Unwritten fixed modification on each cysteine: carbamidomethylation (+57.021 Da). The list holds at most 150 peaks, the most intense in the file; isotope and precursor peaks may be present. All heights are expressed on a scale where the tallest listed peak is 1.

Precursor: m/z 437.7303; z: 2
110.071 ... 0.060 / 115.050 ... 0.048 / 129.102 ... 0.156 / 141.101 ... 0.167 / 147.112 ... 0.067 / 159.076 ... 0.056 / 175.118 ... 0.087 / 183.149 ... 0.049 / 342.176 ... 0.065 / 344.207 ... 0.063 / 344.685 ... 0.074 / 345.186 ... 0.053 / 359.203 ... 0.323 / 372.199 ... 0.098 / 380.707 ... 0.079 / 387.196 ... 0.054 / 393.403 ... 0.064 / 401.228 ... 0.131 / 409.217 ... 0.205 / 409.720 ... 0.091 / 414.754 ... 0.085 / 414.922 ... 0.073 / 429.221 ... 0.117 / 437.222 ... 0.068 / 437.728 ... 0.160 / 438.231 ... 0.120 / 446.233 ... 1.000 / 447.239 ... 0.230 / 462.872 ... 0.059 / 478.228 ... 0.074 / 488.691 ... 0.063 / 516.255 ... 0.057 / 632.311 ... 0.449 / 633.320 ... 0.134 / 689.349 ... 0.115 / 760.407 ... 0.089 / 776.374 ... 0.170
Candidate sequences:
* GGKWPSSR (0.95)
Mods: none; Explained intensity: 57%; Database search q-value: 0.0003; From protein: RNA-binding protein 7 (Rbm7, Q9CQT2); Residues: 257-264; Taxon: Mus musculus; Measured neutral mass: 873.446 Da; Residues whose order the peaks leave open: P5-S7
Peak identities: 175.118: y1 +R, 446.233: y4 +PSS, 632.311: y5 +W, 760.407: y6 +K, 380.707: y6^2, 409.217: y7^2 +G, 115.050: b2 +GG, 429.221: b4 +KW, 401.228: a4, 437.728: parent^2, 372.199: internal-GKW, 409.720: y7^2 M+1, 438.231: parent^2 M+1, 447.239: y4 M+1

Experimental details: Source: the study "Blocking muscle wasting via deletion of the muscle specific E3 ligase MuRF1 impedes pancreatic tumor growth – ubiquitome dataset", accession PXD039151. Sample: Mus musculus. Sample details: material: tibialis anterior muscle (pooled); extract: diGly (K-ε-GG) ubiquitin remnant peptide enrichment. Cleaved with trypsin. Instrument: Orbitrap Fusion Lumos (fragmentation by HCD).